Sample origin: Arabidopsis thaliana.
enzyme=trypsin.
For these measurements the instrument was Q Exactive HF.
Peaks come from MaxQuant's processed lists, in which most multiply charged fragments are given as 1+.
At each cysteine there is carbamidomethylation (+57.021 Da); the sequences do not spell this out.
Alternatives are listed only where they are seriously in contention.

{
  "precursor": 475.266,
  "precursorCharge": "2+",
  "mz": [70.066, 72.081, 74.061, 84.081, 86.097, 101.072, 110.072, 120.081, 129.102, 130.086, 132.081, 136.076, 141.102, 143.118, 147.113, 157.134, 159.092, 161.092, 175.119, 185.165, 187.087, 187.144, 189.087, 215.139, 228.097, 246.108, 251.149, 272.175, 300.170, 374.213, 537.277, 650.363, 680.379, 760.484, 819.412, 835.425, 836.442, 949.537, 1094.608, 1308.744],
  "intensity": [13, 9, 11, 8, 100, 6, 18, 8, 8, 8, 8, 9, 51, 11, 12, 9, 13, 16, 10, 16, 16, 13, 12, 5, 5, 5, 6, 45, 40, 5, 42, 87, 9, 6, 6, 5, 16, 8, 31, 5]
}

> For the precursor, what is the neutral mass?
The value is 948.517 Da, the product of (m/z − 1.00728) and 2.

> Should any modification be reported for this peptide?
No modifications to list.

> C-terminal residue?
R = arginine.

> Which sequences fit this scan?
LWIYQAR
P(correct): 0.99
Alternative assignments: none in contention

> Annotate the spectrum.
  175.119 y1
  374.213 y3
  537.277 y4
  650.363 y5
  836.442 y6
  300.170 b2
  819.412 y6-NH3
  272.175 a2
  86.097 immonium L/I
  101.072 immonium Q
  136.076 immonium Y
  159.092 immonium W

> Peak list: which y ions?
y1, y3, y4, y5 and y6.

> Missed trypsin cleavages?
No missed sites.

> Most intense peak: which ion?
The signal at m/z 86.097 corresponds to immonium L/I, namely the immonium ion of leucine or isoleucine.